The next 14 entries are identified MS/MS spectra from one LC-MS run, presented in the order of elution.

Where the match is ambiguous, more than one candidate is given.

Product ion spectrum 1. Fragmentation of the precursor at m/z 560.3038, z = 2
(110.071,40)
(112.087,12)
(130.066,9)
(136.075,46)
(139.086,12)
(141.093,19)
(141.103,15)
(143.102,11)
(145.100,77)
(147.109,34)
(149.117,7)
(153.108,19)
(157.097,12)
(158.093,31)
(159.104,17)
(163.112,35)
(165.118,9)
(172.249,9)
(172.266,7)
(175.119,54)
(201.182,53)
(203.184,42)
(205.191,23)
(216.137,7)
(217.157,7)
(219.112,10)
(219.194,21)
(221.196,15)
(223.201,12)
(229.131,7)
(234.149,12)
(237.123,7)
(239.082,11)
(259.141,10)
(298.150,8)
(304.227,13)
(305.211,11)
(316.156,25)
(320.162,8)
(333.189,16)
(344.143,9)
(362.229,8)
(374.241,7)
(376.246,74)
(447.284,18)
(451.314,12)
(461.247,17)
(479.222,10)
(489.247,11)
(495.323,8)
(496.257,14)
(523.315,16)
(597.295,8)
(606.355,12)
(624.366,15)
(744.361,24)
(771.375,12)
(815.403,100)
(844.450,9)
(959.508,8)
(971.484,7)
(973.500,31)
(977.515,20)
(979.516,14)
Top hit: [+304.2054]-AFTYGTR
Probability: 99%
Other possibilities: none in contention
Backbone bonds with an ion: 6 of 6
Precursor neutral mass: 1118.593 Da
Order not shown by the fragments: none
Fragment assignments: immonium R-NH3 112.087, immonium Y 136.075, y1-NH3 158.093, y1 175.119, y2-NH3 259.141, whole tag 305.211, y3-NH3 316.156, y3 333.189, b1 376.246, y4-NH3 479.222, a2 495.323, y4 496.257, b2 523.315, y5 597.295, b3-H2O 606.355, b3 624.366, y6 744.361, b5 844.450

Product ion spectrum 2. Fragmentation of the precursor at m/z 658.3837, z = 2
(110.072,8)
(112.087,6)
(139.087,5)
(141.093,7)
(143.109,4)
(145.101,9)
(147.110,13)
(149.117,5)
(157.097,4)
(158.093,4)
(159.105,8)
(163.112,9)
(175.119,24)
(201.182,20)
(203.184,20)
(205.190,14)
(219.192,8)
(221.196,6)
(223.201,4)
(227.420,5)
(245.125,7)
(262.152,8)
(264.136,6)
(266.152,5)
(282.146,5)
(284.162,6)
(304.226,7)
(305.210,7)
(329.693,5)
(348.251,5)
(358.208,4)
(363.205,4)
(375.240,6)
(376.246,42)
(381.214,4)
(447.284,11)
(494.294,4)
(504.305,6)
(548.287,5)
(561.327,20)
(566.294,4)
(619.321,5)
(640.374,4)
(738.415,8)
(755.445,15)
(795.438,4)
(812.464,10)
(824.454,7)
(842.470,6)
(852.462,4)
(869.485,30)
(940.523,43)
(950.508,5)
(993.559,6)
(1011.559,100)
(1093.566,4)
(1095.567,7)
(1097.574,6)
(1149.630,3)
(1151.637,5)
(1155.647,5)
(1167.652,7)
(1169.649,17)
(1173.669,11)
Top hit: [+304.2054]-AAGGPPSVISR
Probability: 99%
Other possibilities: none in contention
Backbone bonds with an ion: 10 of 10
Precursor neutral mass: 1314.753 Da
Order not shown by the fragments: none
Fragment assignments: immonium R-NH3 112.087, y1-NH3 158.093, y1 175.119, y2-NH3 245.125, y2 262.152, internal PPS-H2O 264.136, internal PSV-H2O 266.152, internal PPS 282.146, internal PSV 284.162, y6^2 329.693, a1 348.251, y3-NH3 358.208, y3 375.240, b1 376.246, internal PPSV 381.214, b2 447.284, b3 504.305, b4 561.327, b5-H2O 640.374, y7-NH3 738.415, b6 755.445, y8-NH3 795.438, y8 812.464, b7-H2O 824.454, b7 842.470, y9-NH3 852.462, y9 869.485, y10 940.523

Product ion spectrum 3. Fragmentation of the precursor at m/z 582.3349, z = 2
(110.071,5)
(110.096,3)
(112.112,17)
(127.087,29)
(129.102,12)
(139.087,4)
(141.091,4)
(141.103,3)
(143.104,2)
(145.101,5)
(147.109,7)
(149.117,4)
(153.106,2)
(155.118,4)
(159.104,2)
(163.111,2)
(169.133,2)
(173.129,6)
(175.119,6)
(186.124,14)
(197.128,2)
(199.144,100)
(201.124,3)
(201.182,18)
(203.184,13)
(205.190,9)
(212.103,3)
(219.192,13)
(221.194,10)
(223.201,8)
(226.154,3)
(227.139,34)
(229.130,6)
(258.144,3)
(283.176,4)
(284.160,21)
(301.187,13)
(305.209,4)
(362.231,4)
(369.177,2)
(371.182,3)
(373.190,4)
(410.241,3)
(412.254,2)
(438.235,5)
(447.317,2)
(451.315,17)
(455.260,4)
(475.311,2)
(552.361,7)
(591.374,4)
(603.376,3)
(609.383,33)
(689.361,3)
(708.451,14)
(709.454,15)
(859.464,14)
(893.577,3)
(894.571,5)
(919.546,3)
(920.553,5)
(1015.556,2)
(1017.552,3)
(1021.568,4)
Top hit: [+304.2054]-GLAGISGER
Probability: 90%
Other possibilities: none in contention
Backbone bonds with an ion: 4 of 8
Protein's organism: Capra hircus
Precursor neutral mass: 1162.655 Da
Order not shown by the fragments: A3-G4, I5-E8
Fragment assignments: y1 175.119, b1 362.231, a2 447.317, b2 475.311, b4 603.376, y7 689.361

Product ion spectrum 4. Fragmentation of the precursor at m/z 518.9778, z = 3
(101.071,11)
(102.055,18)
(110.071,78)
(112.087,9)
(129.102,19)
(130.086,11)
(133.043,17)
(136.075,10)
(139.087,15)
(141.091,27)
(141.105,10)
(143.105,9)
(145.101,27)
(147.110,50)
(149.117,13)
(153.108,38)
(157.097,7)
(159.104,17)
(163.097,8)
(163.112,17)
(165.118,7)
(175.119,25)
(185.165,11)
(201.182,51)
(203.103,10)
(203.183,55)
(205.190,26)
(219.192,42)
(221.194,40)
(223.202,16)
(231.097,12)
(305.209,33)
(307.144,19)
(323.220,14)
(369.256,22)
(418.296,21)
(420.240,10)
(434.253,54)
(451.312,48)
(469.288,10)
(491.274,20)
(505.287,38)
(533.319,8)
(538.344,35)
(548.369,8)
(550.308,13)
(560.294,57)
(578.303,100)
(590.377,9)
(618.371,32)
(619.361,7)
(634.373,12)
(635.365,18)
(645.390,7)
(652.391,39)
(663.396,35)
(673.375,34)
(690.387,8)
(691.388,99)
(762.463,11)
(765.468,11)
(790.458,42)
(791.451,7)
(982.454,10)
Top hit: [+304.2054]-EGSLVINSK[+304.2054]
Probability: 99%
Other possibilities: none in contention
Backbone bonds with an ion: 8 of 8
Precursor neutral mass: 1553.912 Da
Order not shown by the fragments: none
Fragment assignments: immonium E 102.055, whole tag 305.209, b1 434.253, y1 451.312, b2 491.274, y2 538.344, a3 550.308, b3-H2O 560.294, b3 578.303, y3-H2O 634.373, y3-NH3 635.365, y3 652.391, a4 663.396, b4-H2O 673.375, b4 691.388, a5 762.463, y4 765.468, b5 790.458

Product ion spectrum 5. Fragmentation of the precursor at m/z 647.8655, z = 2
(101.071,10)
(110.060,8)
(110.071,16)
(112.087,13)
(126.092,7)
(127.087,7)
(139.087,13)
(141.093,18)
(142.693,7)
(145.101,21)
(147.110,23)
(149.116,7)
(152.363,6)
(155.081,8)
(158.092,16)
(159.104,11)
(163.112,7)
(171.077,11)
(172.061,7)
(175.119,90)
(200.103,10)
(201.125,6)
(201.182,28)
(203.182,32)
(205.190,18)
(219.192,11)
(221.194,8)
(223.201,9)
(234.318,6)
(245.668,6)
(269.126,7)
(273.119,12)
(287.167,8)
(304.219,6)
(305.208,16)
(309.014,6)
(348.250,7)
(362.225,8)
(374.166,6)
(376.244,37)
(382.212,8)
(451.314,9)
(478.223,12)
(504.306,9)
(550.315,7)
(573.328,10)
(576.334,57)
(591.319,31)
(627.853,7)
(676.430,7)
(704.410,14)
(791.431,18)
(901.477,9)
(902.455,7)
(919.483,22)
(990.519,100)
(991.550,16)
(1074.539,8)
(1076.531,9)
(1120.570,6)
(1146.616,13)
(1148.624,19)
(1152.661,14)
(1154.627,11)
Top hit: [+304.2054]-AQSLLSTDR
Probability: 95%
Other possibilities: none in contention
Backbone bonds with an ion: 5 of 8
Protein's organism: Capra hircus
Precursor neutral mass: 1293.716 Da
Order not shown by the fragments: S3-L4, S6-D8
Fragment assignments: immonium Q 101.071, immonium R-NH3 112.087, y1-NH3 158.092, y1 175.119, y2-NH3 273.119, a1 348.250, y3-NH3 374.166, b1 376.244, y4 478.223, b2 504.306, b3-H2O 573.328, y5 591.319, a4 676.430, b4 704.410, y7 791.431, y8-H2O 901.477, y8-NH3 902.455, y8 919.483

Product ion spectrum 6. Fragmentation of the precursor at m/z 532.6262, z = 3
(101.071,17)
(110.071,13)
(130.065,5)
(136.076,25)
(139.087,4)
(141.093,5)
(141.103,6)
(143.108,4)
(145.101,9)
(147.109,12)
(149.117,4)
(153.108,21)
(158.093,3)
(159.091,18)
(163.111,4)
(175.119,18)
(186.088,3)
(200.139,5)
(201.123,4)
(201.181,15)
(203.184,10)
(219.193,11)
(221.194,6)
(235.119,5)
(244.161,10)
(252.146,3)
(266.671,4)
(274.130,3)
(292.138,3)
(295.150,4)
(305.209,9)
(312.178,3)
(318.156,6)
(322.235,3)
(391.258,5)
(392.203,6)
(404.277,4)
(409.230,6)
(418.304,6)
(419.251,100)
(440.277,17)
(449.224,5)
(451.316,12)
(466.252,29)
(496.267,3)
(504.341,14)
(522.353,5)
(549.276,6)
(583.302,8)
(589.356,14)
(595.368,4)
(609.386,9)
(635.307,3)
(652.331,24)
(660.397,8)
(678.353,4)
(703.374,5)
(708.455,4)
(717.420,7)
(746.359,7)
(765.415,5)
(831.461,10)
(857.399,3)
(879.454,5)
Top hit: [+304.2054]-NLGQNLWGPHR
Probability: 99%
Other possibilities: none in contention
Backbone bonds with an ion: 9 of 10
Precursor neutral mass: 1594.857 Da
Order not shown by the fragments: L2-G3
Fragment assignments: immonium Q 101.071, immonium H 110.071, y1-NH3 158.093, immonium W 159.091, y1 175.119, internal GQ 186.088, internal PH 235.119, internal GPH 292.138, y2-NH3 295.150, y2 312.178, y5-NH3^2 318.156, a1 391.258, y3-NH3 392.203, y3 409.230, b1 419.251, y4-NH3 449.224, y4 466.252, a2 504.341, b3 589.356, y5-NH3 635.307, y5 652.331, b4 717.420, y6 765.415, b5 831.461, y7 879.454

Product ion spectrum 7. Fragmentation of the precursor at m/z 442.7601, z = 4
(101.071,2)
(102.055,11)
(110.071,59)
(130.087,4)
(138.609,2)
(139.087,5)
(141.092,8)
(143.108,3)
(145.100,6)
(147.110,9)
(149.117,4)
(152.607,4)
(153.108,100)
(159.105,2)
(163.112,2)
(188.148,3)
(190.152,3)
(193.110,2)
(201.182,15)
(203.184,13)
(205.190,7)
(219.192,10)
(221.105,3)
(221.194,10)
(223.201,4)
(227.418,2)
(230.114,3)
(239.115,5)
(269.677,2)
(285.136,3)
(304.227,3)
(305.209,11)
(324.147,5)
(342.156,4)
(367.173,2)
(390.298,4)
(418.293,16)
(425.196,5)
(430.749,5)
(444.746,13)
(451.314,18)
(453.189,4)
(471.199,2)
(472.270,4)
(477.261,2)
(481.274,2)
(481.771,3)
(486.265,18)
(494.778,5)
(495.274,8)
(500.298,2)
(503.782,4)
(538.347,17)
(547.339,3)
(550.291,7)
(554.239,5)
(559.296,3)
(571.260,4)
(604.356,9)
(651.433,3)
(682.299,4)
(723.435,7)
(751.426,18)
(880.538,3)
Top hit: [+304.2054]-LEGFHTQISK[+304.2054]
Probability: 99%
Other possibilities: none in contention
Backbone bonds with an ion: 9 of 9
Protein's organism: Capra hircus
Precursor neutral mass: 1767.011 Da
Order not shown by the fragments: none
Fragment assignments: immonium Q 101.071, immonium E 102.055, immonium H 110.071, y2^2 269.677, whole tag 305.209, internal GFH 342.156, internal HTQ 367.173, a1 390.298, b1 418.293, b5^2 444.746, y1 451.314, internal EGFH 471.199, b6-H2O^2 486.265, b6^2 495.274, y6-H2O^2 500.298, y2 538.347, b2 547.339, b7-H2O^2 550.291, b7^2 559.296, b3 604.356, y3 651.433, a4 723.435, b4 751.426, y5 880.538

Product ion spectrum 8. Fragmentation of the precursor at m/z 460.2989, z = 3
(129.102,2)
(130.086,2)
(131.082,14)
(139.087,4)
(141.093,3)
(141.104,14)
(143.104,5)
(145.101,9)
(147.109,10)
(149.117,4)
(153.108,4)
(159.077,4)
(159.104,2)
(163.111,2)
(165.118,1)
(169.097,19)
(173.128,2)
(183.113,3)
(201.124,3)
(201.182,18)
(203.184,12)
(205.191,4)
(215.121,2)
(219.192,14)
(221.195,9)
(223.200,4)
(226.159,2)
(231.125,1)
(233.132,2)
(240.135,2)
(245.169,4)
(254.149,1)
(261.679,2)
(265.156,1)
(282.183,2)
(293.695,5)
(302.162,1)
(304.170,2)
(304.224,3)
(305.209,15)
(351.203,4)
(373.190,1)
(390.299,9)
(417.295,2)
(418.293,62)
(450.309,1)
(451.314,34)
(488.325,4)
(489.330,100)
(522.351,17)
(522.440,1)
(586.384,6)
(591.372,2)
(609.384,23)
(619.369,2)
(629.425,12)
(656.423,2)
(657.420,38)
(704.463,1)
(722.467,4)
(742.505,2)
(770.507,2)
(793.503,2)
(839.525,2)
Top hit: [+304.2054]-LAPALSAK[+304.2054]
Probability: 99%
Other possibilities: none in contention
Backbone bonds with an ion: 7 of 7
Protein's organism: Capra hircus
Precursor neutral mass: 1377.875 Da
Order not shown by the fragments: none
Fragment assignments: internal SA-CO 131.082, internal SA 159.077, internal AP 169.097, y1^2 226.159, internal APA 240.135, y2^2 261.679, whole tag 305.209, a1 390.299, b1 418.293, y1 451.314, b2 489.330, y2 522.351, b3 586.384, y3-H2O 591.372, y3 609.384, a4 629.425, b4 657.420, y4-H2O 704.463, y4 722.467, a5 742.505, b5 770.507, y5 793.503, b6-H2O 839.525

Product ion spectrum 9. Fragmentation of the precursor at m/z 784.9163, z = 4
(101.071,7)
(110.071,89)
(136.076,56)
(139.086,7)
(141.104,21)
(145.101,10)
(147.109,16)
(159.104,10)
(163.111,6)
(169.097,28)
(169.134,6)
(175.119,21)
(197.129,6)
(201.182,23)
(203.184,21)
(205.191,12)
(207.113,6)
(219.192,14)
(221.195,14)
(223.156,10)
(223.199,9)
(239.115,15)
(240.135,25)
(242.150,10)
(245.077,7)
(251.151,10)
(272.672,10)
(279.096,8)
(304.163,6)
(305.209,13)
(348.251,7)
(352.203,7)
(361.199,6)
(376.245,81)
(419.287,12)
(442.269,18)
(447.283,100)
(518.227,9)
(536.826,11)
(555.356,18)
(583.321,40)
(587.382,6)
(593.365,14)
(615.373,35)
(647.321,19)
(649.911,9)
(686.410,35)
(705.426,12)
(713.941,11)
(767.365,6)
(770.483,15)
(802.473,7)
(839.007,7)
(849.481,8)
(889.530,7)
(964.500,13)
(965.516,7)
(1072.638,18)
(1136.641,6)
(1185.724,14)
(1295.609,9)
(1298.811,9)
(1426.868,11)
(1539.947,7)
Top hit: [+304.2054]-AAPAAYDESDTHLQILGK[+304.2054]PVM[+15.9949]ER
Probability: 99%
Other possibilities: none in contention
Backbone bonds with an ion: 12 of 22
Protein's organism: Capra hircus
Precursor neutral mass: 3135.636 Da
Order not shown by the fragments: P3-A4, E8-D10, T11-H12, L13-L16, G17-K18, P19-M21
Fragment assignments: immonium Q 101.071, immonium H 110.071, immonium Y 136.076, internal AP 169.097, internal PV-CO 169.134, y1 175.119, internal PV 197.129, internal HL-CO 223.156, internal TH 239.115, internal APA 240.135, internal LQ 242.150, internal DE 245.077, internal HL 251.151, internal YD 279.096, y2 304.163, a1 348.251, b1 376.245, a2 419.287, b2 447.283, internal PAAYD 518.227, y5-CH4SO 583.321, a4 587.382, b4 615.373, y5 647.321, b5 686.410, b12^2 767.365, y11-CH4SO^2 770.483, y11^2 802.473, b6 849.481, b7 964.500, y7-CH4SO 1072.638, y7 1136.641, y8-CH4SO 1185.724, b10 1295.609, y9-CH4SO 1298.811, y10-CH4SO 1426.868, y11-CH4SO 1539.947

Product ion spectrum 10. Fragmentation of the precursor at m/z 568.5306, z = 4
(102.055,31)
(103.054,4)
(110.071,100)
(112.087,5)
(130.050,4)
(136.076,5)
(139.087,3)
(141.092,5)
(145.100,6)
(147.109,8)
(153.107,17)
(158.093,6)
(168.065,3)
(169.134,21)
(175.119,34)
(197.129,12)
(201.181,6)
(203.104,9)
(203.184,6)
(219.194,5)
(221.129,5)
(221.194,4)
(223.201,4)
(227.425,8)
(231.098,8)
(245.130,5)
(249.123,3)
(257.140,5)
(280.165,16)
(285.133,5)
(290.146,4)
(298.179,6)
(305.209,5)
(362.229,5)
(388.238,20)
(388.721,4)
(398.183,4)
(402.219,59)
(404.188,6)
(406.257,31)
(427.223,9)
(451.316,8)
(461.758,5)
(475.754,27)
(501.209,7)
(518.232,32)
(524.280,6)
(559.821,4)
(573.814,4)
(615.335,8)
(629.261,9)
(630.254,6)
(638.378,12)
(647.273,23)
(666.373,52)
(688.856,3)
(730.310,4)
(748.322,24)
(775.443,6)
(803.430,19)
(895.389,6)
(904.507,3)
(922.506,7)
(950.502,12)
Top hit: [+304.2054]-TPYHFPVTEFTENNDR
Probability: 99%
Other possibilities: none in contention
Backbone bonds with an ion: 13 of 15
Precursor neutral mass: 2270.093 Da
Order not shown by the fragments: P2-Y3, T8-E9
Fragment assignments: immonium E 102.055, immonium H 110.071, immonium R-NH3 112.087, immonium Y 136.076, y1-NH3 158.093, internal PV-CO 169.134, y1 175.119, internal PV 197.129, internal TE-CO 203.104, internal FT-CO 221.129, internal TE 231.098, internal FT 249.123, internal HF-CO 257.140, internal HF 285.133, y2 290.146, internal PYH 398.183, b4^2 402.219, y3 404.188, b1 406.257, b5^2 475.754, y4-NH3 501.209, y4 518.232, b6^2 524.280, b7^2 573.814, b8-H2O^2 615.335, y5-H2O 629.261, y5-NH3 630.254, a3 638.378, y5 647.273, b3 666.373, b9^2 688.856, y6-H2O 730.310, y6 748.322, a4 775.443, b4 803.430, y7 895.389, a5 922.506, b5 950.502

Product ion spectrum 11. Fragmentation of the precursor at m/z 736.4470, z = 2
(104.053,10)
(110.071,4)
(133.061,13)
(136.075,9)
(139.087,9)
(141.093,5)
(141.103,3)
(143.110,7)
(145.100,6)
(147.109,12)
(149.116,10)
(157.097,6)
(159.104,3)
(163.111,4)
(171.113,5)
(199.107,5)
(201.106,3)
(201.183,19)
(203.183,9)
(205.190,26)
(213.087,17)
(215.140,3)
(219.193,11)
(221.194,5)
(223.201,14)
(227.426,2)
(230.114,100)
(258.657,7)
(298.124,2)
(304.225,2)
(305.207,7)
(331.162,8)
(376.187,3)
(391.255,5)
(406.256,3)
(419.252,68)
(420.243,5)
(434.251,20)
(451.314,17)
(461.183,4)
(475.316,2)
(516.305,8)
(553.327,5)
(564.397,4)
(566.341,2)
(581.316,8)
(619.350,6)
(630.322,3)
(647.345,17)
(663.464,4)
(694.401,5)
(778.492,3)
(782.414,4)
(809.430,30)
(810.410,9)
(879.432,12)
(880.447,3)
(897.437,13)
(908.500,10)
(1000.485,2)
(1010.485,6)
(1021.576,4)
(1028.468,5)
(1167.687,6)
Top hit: [+304.2054]-EFLDVIK[+304.2054]
Probability: 99%
Other possibilities: none in contention
Backbone bonds with an ion: 6 of 6
Precursor neutral mass: 1470.879 Da
Order not shown by the fragments: none
Fragment assignments: whole tag 305.207, a1 406.256, b1 434.251, y1 451.314, a2 553.327, y2 564.397, b2 581.316, y3 663.464, b3 694.401, y4 778.492, b4 809.430, b5 908.500, b6 1021.576

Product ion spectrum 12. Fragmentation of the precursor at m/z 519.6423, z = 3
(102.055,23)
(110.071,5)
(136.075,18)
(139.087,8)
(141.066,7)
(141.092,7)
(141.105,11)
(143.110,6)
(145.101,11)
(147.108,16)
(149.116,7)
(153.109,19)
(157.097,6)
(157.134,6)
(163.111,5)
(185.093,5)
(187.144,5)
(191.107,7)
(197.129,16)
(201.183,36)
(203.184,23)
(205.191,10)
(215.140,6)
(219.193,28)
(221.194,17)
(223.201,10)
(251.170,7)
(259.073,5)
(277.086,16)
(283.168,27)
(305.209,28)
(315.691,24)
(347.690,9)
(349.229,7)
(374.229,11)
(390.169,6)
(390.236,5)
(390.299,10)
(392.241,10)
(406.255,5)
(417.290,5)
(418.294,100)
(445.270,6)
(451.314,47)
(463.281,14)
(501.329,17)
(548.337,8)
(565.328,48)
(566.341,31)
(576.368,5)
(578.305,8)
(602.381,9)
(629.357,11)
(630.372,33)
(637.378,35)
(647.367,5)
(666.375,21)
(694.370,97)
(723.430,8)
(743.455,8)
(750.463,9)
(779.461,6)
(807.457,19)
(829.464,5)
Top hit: [+304.2054]-LM[+15.9949]EILADK[+304.2054]
Probability: 99%
Other possibilities: none in contention
Backbone bonds with an ion: 7 of 7
Protein's organism: Capra hircus
Precursor neutral mass: 1555.905 Da
Order not shown by the fragments: none
Fragment assignments: immonium E 102.055, internal M[+15.9949]E-H2O 259.073, internal M[+15.9949]E 277.086, whole tag 305.209, internal M[+15.9949]EI 390.169, a1 390.299, b1 418.294, y1 451.314, b2-CH4SO 501.329, b2 565.328, y2 566.341, b3-CH4SO 630.372, y3 637.378, a3 666.375, b3 694.370, b4-CH4SO 743.455, y4 750.463, a4 779.461, b4 807.457

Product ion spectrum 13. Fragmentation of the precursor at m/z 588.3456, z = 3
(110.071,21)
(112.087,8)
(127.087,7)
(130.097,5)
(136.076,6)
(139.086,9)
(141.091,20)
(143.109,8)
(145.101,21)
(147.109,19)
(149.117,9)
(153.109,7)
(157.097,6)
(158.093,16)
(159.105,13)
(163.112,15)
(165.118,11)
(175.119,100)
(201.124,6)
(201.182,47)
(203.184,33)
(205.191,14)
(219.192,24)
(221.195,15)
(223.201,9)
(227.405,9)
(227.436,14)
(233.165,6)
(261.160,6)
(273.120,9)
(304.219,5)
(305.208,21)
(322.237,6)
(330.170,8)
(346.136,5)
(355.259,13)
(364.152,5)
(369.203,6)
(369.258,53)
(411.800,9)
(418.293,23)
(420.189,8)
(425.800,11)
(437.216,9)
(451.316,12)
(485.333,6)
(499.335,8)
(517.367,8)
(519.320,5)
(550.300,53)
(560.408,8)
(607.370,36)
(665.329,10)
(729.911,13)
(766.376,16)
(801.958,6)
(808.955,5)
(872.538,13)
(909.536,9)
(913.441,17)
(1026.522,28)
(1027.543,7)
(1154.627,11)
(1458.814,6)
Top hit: [+304.2054]-K[+304.2054]LFTDLFDR
Probability: 99%
Other possibilities: none in contention
Backbone bonds with an ion: 7 of 8
Precursor neutral mass: 1762.015 Da
Order not shown by the fragments: F7-D8
Fragment assignments: immonium R-NH3 112.087, y1-NH3 158.093, y1 175.119, y2-NH3 273.120, internal FTD 364.152, b1^2 369.258, y3-NH3 420.189, b2^2 425.800, y3 437.216, b3^2 499.335, y4 550.300, b5^2 607.370, y5 665.329, y6 766.376, y7 913.441, y8 1026.522

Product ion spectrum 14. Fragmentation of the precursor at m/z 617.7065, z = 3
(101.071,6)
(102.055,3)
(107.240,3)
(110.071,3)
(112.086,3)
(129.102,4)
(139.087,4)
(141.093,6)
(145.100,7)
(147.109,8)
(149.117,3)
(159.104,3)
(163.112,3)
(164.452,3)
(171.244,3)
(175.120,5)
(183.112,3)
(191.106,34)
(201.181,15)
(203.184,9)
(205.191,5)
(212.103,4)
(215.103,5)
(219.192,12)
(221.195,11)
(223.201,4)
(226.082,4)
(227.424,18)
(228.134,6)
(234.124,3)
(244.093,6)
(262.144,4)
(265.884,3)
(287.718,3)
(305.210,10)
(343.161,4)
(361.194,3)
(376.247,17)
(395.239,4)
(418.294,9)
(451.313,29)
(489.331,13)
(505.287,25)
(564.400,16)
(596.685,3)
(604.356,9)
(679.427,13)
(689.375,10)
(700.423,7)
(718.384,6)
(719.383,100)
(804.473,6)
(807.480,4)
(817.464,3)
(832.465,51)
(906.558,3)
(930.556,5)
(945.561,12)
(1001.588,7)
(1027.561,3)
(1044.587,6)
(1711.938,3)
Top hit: [+304.2054]-AEVDLIVQDLK[+304.2054]
Probability: 99%
Other possibilities: none in contention
Backbone bonds with an ion: 10 of 10
Precursor neutral mass: 1850.098 Da
Order not shown by the fragments: none
Fragment assignments: immonium Q 101.071, immonium E 102.055, internal VD 215.103, internal VQ 228.134, internal QD 244.093, whole tag 305.210, internal VQD 343.161, b1 376.247, y4-H2O^2 395.239, y1 451.313, b2 505.287, y2 564.400, b3 604.356, y3 679.427, b4 719.383, a5 804.473, y4 807.480, b5 832.465, y5 906.558, b6 945.561

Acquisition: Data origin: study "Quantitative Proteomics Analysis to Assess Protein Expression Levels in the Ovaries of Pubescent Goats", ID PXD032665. Sample organism: Capra hircus. The sample: strain: Anhui white goat; material: ovary; itraq mix: prepubertal and pubertal ovaries. Protein digestion was performed with trypsin. Instrument of acquisition: Q Exactive HF.